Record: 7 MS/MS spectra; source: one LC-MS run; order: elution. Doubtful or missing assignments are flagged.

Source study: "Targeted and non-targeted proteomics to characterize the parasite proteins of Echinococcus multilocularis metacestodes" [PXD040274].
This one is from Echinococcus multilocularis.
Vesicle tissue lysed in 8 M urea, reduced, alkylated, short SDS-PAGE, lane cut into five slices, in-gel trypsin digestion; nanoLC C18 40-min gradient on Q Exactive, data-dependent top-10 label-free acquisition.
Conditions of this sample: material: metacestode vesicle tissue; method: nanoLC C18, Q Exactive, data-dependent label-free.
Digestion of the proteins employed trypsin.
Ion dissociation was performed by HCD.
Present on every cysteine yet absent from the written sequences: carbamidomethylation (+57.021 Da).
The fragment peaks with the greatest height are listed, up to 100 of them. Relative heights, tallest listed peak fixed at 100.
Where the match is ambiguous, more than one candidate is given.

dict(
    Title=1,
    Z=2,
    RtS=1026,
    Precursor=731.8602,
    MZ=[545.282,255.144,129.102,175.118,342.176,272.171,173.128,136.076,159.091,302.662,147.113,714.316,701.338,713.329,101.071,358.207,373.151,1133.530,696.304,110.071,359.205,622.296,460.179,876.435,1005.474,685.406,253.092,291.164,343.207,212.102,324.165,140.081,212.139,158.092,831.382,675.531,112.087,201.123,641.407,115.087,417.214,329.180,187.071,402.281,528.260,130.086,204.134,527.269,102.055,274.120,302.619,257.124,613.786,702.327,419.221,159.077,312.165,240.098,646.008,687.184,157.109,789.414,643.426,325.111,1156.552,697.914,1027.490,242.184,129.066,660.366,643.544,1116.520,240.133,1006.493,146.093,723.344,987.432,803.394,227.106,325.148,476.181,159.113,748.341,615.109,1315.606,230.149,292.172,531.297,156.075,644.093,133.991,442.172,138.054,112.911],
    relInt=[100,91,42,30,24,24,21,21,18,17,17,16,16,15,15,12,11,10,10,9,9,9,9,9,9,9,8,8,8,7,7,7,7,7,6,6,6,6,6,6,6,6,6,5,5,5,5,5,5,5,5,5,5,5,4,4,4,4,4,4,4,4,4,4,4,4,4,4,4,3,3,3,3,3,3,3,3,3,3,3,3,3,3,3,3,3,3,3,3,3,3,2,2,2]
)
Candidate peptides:
1) SLQQESEEEVRK at M+1	0.90
Backbone bonds with an ion: 8 of 11
Precursor neutral mass: 1461.706 Da (M+1 peak)
Ions assigned: [(101.071, "Q immonium"), (102.055, "E immonium"), (112.087, "R-NH3 immonium"), (129.102, "y1-H2O"), (130.086, "y1-NH3"), (147.113, "y1"), (173.128, "a2"), (201.123, "b2"), (329.180, "b3"), (402.281, "y3"), (622.296, "y10-H2O++"), (660.366, "y5"), (789.414, "y6"), (876.435, "y7"), (1005.474, "y8"), (1116.520, "y9-NH3"), (1133.530, "y9"), (1315.606, "b11")]

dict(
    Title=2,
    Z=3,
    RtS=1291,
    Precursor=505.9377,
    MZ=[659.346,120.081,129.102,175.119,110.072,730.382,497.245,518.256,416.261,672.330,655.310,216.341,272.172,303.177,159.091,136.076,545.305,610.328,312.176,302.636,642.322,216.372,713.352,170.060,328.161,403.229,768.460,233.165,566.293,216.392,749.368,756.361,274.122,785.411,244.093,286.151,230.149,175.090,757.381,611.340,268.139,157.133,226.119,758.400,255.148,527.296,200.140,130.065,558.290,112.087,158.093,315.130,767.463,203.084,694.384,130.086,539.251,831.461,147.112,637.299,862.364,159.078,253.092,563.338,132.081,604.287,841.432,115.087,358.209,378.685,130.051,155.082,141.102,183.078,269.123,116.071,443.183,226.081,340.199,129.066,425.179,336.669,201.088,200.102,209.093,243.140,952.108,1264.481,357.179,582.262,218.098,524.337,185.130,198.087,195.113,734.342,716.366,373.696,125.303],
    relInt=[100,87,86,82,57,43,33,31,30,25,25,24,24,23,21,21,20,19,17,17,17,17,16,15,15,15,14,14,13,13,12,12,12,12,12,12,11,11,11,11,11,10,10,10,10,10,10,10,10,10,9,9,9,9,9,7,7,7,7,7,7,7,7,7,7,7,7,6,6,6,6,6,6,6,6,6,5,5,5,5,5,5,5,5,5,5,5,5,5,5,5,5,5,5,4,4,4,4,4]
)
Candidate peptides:
1) TKQAENLANELQR at M+1	0.98
Backbone bonds with an ion: 10 of 12
Precursor neutral mass: 1514.791 Da (M+1 peak)
Ions assigned: [(112.087, "R-NH3 immonium"), (158.093, "y1-NH3"), (175.119, "y1"), (230.149, "b2"), (286.151, "y2-NH3"), (303.177, "y2"), (315.130, "internal-AEN"), (336.669, "b6++"), (340.199, "b3-H2O"), (357.179, "y6-NH3++"), (358.209, "b3"), (416.261, "y3"), (527.296, "y4-H2O"), (545.305, "y4"), (558.290, "b5"), (642.322, "y5-NH3"), (655.310, "b6-NH3"), (659.346, "y5"), (672.330, "b6"), (713.352, "y6-NH3"), (730.382, "y6"), (785.411, "b7")]

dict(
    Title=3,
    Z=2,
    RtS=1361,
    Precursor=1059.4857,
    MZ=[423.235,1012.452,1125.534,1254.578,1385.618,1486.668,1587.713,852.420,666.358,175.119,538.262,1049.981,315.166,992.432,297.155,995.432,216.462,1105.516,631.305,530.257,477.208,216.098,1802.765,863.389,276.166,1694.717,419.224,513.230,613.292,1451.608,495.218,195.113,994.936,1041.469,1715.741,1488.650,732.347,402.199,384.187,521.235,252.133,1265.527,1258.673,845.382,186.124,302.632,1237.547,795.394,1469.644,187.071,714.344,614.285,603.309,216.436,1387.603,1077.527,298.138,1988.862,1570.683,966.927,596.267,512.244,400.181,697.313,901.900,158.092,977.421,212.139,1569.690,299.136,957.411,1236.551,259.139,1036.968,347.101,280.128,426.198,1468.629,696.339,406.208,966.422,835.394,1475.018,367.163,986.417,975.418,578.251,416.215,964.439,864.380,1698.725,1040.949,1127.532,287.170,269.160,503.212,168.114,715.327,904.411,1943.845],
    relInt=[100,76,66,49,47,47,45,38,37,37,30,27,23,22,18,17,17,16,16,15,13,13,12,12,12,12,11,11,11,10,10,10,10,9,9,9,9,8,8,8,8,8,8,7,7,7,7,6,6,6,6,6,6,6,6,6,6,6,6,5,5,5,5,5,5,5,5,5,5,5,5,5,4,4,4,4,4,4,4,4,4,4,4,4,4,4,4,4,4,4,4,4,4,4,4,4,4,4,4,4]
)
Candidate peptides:
1) KGESQTTMEICGEKDFTR at M+1	0.99
Backbone bonds with an ion: 17 of 17
Precursor neutral mass: 2116.957 Da (M+1 peak)
Ions assigned: [(158.092, "y1-NH3"), (168.114, "b2-H2O"), (175.119, "y1"), (186.124, "b2"), (187.071, "internal-GE"), (216.098, "internal-SQ"), (259.139, "y2-NH3"), (276.166, "y2"), (287.170, "a3"), (297.155, "b3-H2O"), (298.138, "b3-NH3"), (315.166, "b3"), (347.101, "internal-CGE"), (384.187, "b4-H2O"), (402.199, "b4"), (406.208, "y3-NH3"), (423.235, "y3"), (512.244, "b5-H2O"), (513.230, "b5-NH3"), (521.235, "y4-NH3"), (530.257, "b5"), (538.262, "y4"), (603.309, "a6"), (613.292, "b6-H2O"), (614.285, "b6-NH3"), (631.305, "b6"), (666.358, "y5"), (714.344, "b7-H2O"), (715.327, "b7-NH3"), (732.347, "b7"), (795.394, "y6"), (835.394, "y7-NH3"), (845.382, "b8-H2O"), (852.420, "y7"), (863.389, "b8"), (901.900, "y15++"), (957.411, "y16-H2O++"), (964.439, "a9"), (966.422, "y16++"), (966.927, "y16++ M+1"), (975.418, "b9-NH3"), (986.417, "y17-NH3++"), (992.432, "b9"), (994.936, "y17++"), (995.432, "y8-NH3"), (1012.452, "y8"), (1049.981, "precursor-H2O++"), (1077.527, "a10"), (1105.516, "b10"), (1125.534, "y9"), (1236.551, "y10-H2O"), (1237.547, "y10-NH3"), (1254.578, "y10"), (1385.618, "y11"), (1451.608, "b13"), (1469.644, "y12-NH3"), (1486.668, "y12"), (1569.690, "y13-H2O"), (1570.683, "y13-NH3"), (1587.713, "y13"), (1694.717, "b15"), (1698.725, "y14-NH3"), (1988.862, "y17")]

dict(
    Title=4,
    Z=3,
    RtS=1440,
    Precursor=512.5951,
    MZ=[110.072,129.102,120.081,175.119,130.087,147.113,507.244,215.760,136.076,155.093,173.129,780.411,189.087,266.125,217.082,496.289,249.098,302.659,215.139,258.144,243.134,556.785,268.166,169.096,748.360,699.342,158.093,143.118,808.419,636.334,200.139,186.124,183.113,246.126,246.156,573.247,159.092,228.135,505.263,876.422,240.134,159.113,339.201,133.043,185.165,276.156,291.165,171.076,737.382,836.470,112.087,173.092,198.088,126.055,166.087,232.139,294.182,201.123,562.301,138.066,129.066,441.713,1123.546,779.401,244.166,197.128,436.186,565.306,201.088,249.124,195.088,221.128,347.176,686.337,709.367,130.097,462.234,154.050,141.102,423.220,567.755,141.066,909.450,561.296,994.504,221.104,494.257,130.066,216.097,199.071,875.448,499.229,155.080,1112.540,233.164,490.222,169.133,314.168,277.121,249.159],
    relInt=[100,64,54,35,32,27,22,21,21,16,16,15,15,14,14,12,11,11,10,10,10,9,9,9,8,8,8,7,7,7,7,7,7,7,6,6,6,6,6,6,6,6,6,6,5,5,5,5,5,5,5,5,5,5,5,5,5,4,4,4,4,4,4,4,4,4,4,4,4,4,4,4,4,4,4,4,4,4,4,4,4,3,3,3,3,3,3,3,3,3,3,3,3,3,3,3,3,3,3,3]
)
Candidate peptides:
1) HQVYDRVDVFEK at M+1	0.75
Precursor neutral mass: 1534.763 Da (M+1 peak)
Ions assigned: [(110.072, "H immonium"), (112.087, "R-NH3 immonium"), (120.081, "F immonium"), (129.102, "y1-H2O"), (130.066, "y2-NH3++"), (130.087, "y1-NH3"), (136.076, "Y immonium"), (147.113, "y1"), (249.098, "b2-NH3"), (258.144, "y2-H2O"), (266.125, "b2"), (276.156, "y2"), (314.168, "internal-VDV"), (423.220, "y3"), (505.263, "y4-NH3"), (507.244, "b8++"), (1112.540, "b9")]

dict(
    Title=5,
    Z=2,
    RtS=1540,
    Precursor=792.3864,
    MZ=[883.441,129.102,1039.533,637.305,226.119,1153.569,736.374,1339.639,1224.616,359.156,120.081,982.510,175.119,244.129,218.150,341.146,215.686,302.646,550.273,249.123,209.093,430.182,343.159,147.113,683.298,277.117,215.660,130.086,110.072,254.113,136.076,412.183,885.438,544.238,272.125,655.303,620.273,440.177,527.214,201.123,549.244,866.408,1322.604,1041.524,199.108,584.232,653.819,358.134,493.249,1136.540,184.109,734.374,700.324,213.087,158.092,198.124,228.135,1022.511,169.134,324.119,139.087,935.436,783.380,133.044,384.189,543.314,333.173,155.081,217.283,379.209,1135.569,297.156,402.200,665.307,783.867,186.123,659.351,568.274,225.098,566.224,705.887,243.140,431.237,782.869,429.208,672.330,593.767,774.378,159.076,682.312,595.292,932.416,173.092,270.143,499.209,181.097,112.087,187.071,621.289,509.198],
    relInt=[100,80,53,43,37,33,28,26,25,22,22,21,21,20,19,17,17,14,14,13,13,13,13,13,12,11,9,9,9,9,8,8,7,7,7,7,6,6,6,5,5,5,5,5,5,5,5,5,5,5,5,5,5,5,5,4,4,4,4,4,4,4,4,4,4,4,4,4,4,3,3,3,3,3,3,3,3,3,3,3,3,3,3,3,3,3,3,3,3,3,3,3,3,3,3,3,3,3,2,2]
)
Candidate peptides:
1) DKDANGVFVSGNGFR at M+1	0.99
Backbone bonds with an ion: 13 of 14
Precursor neutral mass: 1582.758 Da (M+1 peak)
Ions assigned: [(112.087, "R-NH3 immonium"), (120.081, "F immonium"), (158.092, "y1-NH3"), (159.076, "internal-DA-CO"), (175.119, "y1"), (187.071, "internal-DA"), (226.119, "b2-H2O"), (244.129, "b2"), (341.146, "b3-H2O"), (358.134, "internal-DANG"), (359.156, "b3"), (379.209, "y3"), (412.183, "b4-H2O"), (429.208, "internal-KDAN"), (493.249, "y4"), (527.214, "b5-NH3"), (544.238, "b5"), (550.273, "y5"), (584.232, "b6-NH3"), (620.273, "y6-NH3"), (637.305, "y6"), (672.330, "a7"), (682.312, "b7-H2O"), (683.298, "b7-NH3"), (700.324, "b7"), (734.374, "y14++"), (736.374, "y7"), (866.408, "y8-NH3"), (883.441, "y8"), (982.510, "y9"), (1022.511, "y10-NH3"), (1039.533, "y10"), (1135.569, "y11-H2O"), (1136.540, "y11-NH3"), (1153.569, "y11"), (1224.616, "y12"), (1322.604, "y13-NH3"), (1339.639, "y13")]

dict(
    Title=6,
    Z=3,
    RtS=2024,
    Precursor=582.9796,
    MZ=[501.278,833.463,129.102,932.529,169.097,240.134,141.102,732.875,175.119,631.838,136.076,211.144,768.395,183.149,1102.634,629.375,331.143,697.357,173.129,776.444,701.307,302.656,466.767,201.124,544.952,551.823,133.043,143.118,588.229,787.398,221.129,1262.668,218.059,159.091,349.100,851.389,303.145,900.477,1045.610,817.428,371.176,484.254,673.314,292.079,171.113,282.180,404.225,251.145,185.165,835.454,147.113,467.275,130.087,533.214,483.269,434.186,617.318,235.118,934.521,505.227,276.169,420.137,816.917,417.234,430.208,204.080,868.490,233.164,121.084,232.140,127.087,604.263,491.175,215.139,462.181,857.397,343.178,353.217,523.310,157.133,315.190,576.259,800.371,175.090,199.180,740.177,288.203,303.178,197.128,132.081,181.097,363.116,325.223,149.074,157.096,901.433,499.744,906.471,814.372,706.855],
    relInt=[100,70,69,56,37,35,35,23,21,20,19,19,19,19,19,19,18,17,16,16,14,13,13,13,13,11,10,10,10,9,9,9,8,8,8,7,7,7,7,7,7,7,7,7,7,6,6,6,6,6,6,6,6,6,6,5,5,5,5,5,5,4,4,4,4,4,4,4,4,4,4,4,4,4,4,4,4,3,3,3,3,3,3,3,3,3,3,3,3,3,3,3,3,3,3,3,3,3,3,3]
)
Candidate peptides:
1) LPAAMCGIVGFKPTAGR at M+1	0.99
Backbone bonds with an ion: 16 of 16
Precursor neutral mass: 1745.917 Da (M+1 peak)
Ions assigned: [(129.102, "internal-VG-CO"), (133.043, "C(cam) immonium"), (141.102, "internal-PA-CO"), (143.118, "internal-GI-CO"), (157.096, "internal-VG"), (169.097, "internal-PA"), (171.113, "internal-GI"), (175.119, "y1"), (183.149, "a2"), (211.144, "b2"), (218.059, "internal-CG"), (232.140, "y2"), (240.134, "internal-PAA"), (251.145, "y5++"), (276.169, "internal-FK"), (282.180, "b3"), (292.079, "internal-MC"), (303.178, "y3"), (315.190, "y6++"), (325.223, "a4"), (331.143, "internal-CGI"), (349.100, "internal-MCG"), (353.217, "b4"), (363.116, "internal-AMC"), (371.176, "internal-PAAM"), (404.225, "y4"), (417.234, "y8++"), (420.137, "internal-AMCG"), (430.208, "internal-CGIV"), (462.181, "internal-MCGI"), (466.767, "y9++"), (483.269, "y5-H2O"), (484.254, "b5"), (501.278, "y5"), (523.310, "y10++"), (544.952, "y16+++"), (551.823, "y11++"), (588.229, "internal-PAAMCG"), (629.375, "y6"), (631.838, "y12++"), (673.314, "a7"), (697.357, "y13++"), (701.307, "b7"), (732.875, "y14++"), (768.395, "y15++"), (776.444, "y7"), (816.917, "y16++"), (833.463, "y8"), (932.529, "y9"), (1045.610, "y10"), (1102.634, "y11"), (1262.668, "y12")]

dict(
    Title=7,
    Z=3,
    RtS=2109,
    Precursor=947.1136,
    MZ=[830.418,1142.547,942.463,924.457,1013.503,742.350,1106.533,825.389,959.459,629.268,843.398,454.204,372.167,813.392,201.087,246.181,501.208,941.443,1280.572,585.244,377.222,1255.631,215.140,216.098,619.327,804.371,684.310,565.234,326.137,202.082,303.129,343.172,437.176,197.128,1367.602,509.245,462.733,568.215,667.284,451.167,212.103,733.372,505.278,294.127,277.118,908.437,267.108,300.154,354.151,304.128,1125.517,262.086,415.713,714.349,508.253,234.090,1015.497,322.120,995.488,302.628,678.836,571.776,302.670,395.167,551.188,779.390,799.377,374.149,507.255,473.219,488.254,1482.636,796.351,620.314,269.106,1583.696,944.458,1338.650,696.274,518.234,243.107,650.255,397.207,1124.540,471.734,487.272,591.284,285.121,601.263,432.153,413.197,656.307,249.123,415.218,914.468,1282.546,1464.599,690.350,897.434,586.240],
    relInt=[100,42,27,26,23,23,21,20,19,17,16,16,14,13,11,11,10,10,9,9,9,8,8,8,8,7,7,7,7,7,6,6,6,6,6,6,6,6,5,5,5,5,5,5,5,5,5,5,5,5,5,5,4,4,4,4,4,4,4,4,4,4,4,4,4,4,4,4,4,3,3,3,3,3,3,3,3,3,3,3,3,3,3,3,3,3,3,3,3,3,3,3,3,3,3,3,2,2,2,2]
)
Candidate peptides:
1) AYHEQLTVAEITNSCFEP(+15.99)NNQMVK	0.90
Mass error: +8.3 ppm
Backbone bonds with an ion: 16 of 23
Precursor neutral mass: 2838.319 Da
Ions assigned: [(197.128, "internal-LT-H2O"), (201.087, "internal-AE"), (202.082, "internal-NS"), (215.140, "internal-LT"), (216.098, "internal-TN"), (243.107, "internal-NQ"), (246.181, "y2"), (249.123, "internal-FE-CO"), (267.108, "internal-HE"), (277.118, "internal-FE"), (285.121, "internal-TNS-H2O"), (300.154, "internal-VAE"), (303.129, "internal-TNS"), (354.151, "b3-H2O"), (372.167, "b3"), (374.149, "internal-NQM"), (377.222, "y3"), (395.167, "internal-HEQ"), (413.197, "b7-H2O++"), (415.218, "internal-AEIT"), (462.733, "b8-H2O++"), (471.734, "b8++"), (473.219, "internal-NQMV"), (487.272, "y4-H2O"), (488.254, "y4-NH3"), (501.208, "b4"), (505.278, "y4"), (507.255, "b9++"), (508.253, "internal-HEQL"), (571.776, "b10++"), (619.327, "y5"), (629.268, "b5"), (678.836, "b12++"), (733.372, "y6"), (742.350, "b6"), (825.389, "b7-H2O"), (843.398, "b7"), (914.468, "a8"), (924.457, "b8-H2O"), (942.463, "b8"), (995.488, "b9-H2O"), (1013.503, "b9"), (1124.540, "b10-H2O"), (1125.517, "b10-NH3"), (1142.547, "b10"), (1255.631, "b11"), (1282.546, "y10")]